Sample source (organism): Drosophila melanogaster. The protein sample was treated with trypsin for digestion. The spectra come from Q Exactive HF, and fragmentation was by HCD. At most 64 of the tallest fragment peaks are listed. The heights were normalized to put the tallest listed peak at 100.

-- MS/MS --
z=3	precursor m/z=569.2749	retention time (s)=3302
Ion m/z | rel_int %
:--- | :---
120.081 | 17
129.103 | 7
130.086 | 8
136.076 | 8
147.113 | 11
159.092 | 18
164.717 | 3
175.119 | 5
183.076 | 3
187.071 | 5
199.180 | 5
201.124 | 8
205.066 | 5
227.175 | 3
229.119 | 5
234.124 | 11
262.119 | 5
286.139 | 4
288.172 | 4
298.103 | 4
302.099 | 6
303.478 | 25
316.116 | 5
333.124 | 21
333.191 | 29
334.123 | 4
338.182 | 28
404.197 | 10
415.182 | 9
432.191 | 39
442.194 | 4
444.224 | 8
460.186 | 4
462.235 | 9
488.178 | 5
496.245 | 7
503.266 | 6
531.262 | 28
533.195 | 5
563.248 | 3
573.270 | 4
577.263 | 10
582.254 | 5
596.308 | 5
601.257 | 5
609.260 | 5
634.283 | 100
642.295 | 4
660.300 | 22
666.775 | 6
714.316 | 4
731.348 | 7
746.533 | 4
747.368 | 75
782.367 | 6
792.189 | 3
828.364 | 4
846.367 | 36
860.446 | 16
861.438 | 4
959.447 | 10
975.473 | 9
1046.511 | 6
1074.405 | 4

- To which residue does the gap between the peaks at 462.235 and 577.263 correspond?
  The interval measures 115.028 and matches aspartate (D), residue mass 115.027.

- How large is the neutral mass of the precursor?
  1704.803 Da [(m/z − 1.00728) × 3].

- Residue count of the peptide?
  It has 15 residues.

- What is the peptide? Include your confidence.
  #1 M(ox)GQVVEADILGDEWK 99%

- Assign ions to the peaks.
  y(1)-18 (129.103) | y(1)-17 (130.086) | y(1) (147.113) | imm W (159.092) | int(AD) (187.071) | int(IL-28) (199.180) | int(VE-28) (201.124) | b(2) (205.066) | int(IL) (227.175) | int(VE) (229.119) | int(LGD) (286.139) | int(EAD-18) (298.103) | int(GDE) (302.099) | int(EAD) (316.116) | b(3) (333.124) | y(2) (333.191) | a(4) (404.197) | int(VEAD) (415.182) | b(4) (432.191) | y(3)-18 (444.224) | y(3) (462.235) | int(GDEW) (488.178) | a(5) (503.266) | b(5) (531.262) | y(4) (577.263) | b(6)-64 (596.308) | y(5) (634.283) | b(6)-18 (642.295) | b(6) (660.300) | b(7)-17 (714.316) | b(7) (731.348) | y(6) (747.368) | b(8)-64 (782.367) | b(8)-18 (828.364) | b(8) (846.367) | y(7) (860.446) | b(9) (959.447) | y(8) (975.473) | y(9) (1046.511)

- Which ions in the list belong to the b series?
  b2, b3, b4, b5, b6, b7, b8 and b9.